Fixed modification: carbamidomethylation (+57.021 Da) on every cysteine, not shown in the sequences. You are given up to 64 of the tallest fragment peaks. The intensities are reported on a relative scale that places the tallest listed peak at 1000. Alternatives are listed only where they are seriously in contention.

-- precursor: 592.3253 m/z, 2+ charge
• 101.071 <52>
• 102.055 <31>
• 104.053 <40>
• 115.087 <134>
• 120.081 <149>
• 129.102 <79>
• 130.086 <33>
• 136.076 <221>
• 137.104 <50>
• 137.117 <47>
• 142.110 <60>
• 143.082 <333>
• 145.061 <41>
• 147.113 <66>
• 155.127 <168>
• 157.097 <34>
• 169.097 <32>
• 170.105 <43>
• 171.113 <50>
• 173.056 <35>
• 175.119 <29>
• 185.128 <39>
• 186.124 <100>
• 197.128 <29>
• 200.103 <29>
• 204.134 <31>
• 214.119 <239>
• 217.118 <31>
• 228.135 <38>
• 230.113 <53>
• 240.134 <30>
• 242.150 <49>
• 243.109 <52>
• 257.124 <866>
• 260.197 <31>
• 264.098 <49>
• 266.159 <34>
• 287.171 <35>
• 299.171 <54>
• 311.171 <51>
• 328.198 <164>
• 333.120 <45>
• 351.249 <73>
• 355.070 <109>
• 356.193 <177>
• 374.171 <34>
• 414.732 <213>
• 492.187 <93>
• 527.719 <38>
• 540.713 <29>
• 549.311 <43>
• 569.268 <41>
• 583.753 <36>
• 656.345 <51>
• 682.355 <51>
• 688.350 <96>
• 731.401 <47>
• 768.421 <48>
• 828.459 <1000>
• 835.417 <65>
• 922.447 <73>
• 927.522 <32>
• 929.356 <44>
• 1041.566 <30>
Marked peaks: 147.11 y1 +K | 260.20 y2 +L | 731.40 y7 | 828.46 y8 +P | 414.73 y8²⁺ | 927.52 y9 +V | 1041.57 y10 +N | 143.08 b1 +(carb)-V | 257.12 b2 +N | 356.19 b3 +V | 129.10 y1-H2O | 130.09 y1-NH3 | 115.09 a1 | 328.20 a3 | 145.06 internal GS | 186.12 internal NV-CO | 197.13 internal VP | 200.10 internal QA | 214.12 internal NV | 242.15 internal QL | 311.17 internal NVP | 569.27 internal PGSQAQ | 101.07 imm Q
Suggested sequence: (carb)-VNVPGSQAQLK
Confidence in the match: very strong, 99%
Modified residues: carbamylation on the N-terminus | Theoretical neutral mass: 1182.6357 Da | Precursor error: +0.3 ppm | Intensity explained: 62% | Source protein: Nucleobindin-1 (NUCB1, Q02818) | Position in protein: 219-229 | Taxon: Homo sapiens | Order not shown by the fragments: G5-Q9

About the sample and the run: This sample is of Homo sapiens origin. The digesting enzyme was trypsin. Fragmented using HCD.